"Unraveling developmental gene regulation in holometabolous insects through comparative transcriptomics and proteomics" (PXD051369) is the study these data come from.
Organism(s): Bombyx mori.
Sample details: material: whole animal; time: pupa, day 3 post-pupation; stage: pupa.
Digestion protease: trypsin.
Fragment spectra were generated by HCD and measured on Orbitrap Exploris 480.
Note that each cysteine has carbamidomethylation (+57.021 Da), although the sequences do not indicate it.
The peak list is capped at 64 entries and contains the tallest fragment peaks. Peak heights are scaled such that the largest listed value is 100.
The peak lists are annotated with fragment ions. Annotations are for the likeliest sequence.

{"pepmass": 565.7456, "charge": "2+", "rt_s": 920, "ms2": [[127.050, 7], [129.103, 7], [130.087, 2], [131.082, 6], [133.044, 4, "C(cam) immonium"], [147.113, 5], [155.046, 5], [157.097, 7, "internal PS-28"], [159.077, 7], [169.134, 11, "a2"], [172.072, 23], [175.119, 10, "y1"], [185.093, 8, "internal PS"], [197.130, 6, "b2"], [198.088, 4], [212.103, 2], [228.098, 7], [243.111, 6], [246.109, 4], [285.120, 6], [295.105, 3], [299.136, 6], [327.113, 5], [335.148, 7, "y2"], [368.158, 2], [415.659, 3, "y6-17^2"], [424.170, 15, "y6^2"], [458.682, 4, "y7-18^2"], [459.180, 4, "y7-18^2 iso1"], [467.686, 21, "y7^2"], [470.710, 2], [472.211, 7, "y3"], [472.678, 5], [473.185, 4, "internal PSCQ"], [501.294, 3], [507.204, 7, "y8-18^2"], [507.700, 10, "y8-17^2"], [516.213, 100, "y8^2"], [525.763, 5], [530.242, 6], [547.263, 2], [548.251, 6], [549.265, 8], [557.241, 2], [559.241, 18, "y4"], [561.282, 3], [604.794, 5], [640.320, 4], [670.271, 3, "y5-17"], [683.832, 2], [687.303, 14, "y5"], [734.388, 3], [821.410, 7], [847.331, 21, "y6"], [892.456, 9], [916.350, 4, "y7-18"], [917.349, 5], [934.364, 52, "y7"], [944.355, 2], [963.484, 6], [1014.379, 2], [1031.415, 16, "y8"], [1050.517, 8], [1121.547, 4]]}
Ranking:
* VPSCQSHCR: very strong
Theoretical neutral mass: 1129.4757 Da
Mass error: +0.8 ppm
Share of listed intensity explained: 63%
Cleavages seen: 8 of 8
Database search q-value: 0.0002